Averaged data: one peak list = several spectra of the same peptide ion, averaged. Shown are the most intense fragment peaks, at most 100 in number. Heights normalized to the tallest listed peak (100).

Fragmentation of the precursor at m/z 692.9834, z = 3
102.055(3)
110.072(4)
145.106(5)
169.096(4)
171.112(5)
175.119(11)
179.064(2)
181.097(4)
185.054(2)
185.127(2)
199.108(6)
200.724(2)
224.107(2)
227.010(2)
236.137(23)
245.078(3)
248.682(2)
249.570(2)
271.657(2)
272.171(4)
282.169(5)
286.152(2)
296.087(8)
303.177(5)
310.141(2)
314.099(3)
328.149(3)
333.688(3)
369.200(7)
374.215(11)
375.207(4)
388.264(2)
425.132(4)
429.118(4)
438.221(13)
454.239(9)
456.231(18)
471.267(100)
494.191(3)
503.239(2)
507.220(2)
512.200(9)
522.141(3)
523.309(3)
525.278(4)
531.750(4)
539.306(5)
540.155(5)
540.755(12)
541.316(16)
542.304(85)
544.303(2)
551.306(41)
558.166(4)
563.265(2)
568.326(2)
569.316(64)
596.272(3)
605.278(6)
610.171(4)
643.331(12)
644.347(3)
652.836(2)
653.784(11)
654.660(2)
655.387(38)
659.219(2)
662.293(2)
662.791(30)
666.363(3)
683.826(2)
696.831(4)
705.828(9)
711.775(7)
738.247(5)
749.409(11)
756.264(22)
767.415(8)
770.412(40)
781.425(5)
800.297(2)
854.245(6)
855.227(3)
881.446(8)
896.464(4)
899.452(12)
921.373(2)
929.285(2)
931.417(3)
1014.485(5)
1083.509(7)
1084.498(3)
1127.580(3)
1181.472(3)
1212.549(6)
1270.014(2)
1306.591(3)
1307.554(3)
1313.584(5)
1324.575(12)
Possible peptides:
  [+144.1021]-HSSLPTES[+79.9663]DEDIAPAQR - 0.99
Elemental formula: C80[13C]3H134N24[15N]O35P | Monoisotopic mass: 2075.9283 Da | Intensity explained: 79% | Cleavages seen: 16 of 16
What each peak is: {"y1 +R": 175.119, "y2 +Q": 303.177, "y3 +A": 374.215, "y4 +P": 471.267, "y4(2+)": 236.137, "y5 +A": 542.304, "y5(2+)": 271.657, "y6 +I": 655.387, "y7 +D": 770.412, "y8 +E": 899.452, "y9 +D": 1014.485, "y10 +S[+79.9663]": 1181.472, "b1 +[+144.1021]-H": 282.169, "b2 +S": 369.200, "b3 +S": 456.231, "b4 +L": 569.316, "b5 +P": 666.363, "b5(2+)": 333.688, "b6 +T": 767.415, "b7 +E": 896.464, "b11(2+)": 711.775, "y2-NH3": 286.152, "y4-NH3": 454.239, "y5-NH3": 525.278, "y8-H2O": 881.446, "y10-H3PO4": 1083.509, "y11-H3PO4": 1212.549, "y12-H3PO4": 1313.584, "y13-H3PO4(2+)": 705.828, "b3-H2O": 438.221, "b4-H2O": 551.306, "b6-H2O": 749.409, "b6-H2O(2+)": 375.207, "b9-H3PO4(2+)": 540.755, "b10-H3PO4(2+)": 605.278, "b11-H3PO4": 1324.575, "b11-H3PO4(2+)": 662.791, "a4": 541.316, "internal-AP": 169.096, "internal-PT-CO": 171.112, "internal-PT-H2O": 181.097, "internal-IA": 185.127, "internal-PT": 199.108, "internal-DE": 245.078, "internal-PTE-H2O": 310.141, "internal-PTE": 328.149, "internal-PTES[+79.9663]D": 610.171, "Imm-E": 102.055, "Imm-H": 110.072, "cleaved tag": 145.106, "y10-H3PO4+i": 1084.498}

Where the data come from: Sample origin: Mus musculus. Fragmentation by HCD.